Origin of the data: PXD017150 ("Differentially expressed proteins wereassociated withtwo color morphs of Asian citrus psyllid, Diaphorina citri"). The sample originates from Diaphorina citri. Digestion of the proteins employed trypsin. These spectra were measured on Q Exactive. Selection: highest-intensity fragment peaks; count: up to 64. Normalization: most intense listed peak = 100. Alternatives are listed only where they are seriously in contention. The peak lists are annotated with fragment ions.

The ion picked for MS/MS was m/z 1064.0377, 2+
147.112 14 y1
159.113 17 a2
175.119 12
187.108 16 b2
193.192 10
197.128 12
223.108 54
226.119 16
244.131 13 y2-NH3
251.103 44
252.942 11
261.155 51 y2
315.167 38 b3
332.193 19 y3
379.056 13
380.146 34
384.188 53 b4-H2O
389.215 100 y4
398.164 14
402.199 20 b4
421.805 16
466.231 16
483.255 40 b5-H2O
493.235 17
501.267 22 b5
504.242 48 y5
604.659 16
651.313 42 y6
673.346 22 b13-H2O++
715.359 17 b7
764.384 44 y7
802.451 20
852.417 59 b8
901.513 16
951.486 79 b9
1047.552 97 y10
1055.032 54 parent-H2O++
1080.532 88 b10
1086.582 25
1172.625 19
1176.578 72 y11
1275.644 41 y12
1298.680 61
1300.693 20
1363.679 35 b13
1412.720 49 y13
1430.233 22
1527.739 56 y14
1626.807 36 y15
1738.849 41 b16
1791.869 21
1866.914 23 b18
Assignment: SVQSVVDHVEPSVLFDGANK (prob. 0.99)
Modified residues: none; Elemental formula: C93H147N25O32; Monoisotopic mass: 2126.0644 Da; Mass error: -1.7 ppm; Bonds covered: 16 of 19; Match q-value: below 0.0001; Order taken from the database: S1-V2, P11-V13